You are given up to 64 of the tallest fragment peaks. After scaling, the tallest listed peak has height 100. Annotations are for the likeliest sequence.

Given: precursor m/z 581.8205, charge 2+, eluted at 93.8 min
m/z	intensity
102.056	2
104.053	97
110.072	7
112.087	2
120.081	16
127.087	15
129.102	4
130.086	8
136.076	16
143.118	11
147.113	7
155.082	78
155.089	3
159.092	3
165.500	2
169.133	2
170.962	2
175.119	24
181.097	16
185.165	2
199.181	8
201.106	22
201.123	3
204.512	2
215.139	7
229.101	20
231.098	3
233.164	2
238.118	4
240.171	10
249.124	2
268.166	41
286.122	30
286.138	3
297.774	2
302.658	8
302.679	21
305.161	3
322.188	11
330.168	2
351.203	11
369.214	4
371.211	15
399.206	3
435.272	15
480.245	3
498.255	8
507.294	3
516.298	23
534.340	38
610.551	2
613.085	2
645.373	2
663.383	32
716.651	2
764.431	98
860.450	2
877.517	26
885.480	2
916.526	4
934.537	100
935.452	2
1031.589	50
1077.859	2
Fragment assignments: E immonium 102.056 | M immonium 104.053 | R-NH3 immonium 112.087 | F immonium 120.081 | internal-PG-CO 127.087 | internal-PG 155.082 | y1+ 175.119 | a2+ 201.106 | internal-LT 215.139 | b2+ 229.101 | internal-TE 231.098 | internal-PGL 268.166 | b3+ 286.122 | y2-NH3+ 305.161 | y2+ 322.188 | internal-TEV 330.168 | internal-PGLT 369.214 | a4+ 371.211 | b4+ 399.206 | y3+ 435.272 | internal-PGLTE 498.255 | y9-H2O++ 507.294 | y9++ 516.298 | y4+ 534.340 | y5-H2O+ 645.373 | y5+ 663.383 | y6+ 764.431 | y7+ 877.517 | y8-H2O+ 916.526 | y8+ 934.537 | y9+ 1031.589
Sequence: MPGLTEVIFR (0.99)
Modified residues: none
Chemical formula: C53H87N13O14S
Error: +4.2 ppm
Bond coverage: 9 of 9
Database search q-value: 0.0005
Residues whose order the peaks leave open: none

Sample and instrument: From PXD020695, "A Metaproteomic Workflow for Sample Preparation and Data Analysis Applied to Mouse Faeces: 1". Faecal microbial cells extracted in phosphate/Tween buffer, SDS lysis with bead beating, acetone/methanol precipitation, LysC/trypsin digestion, C18 StageTips; EASY-nLC 1200 with 20 cm C18 column, 113 min gradient, Q Exactive HF top-12 DDA with HCD. The sample: organism: mouse gut metagenome; material: faeces. The digesting enzyme was trypsin. Fragmentation was carried out by HCD, with Q Exactive HF as the instrument.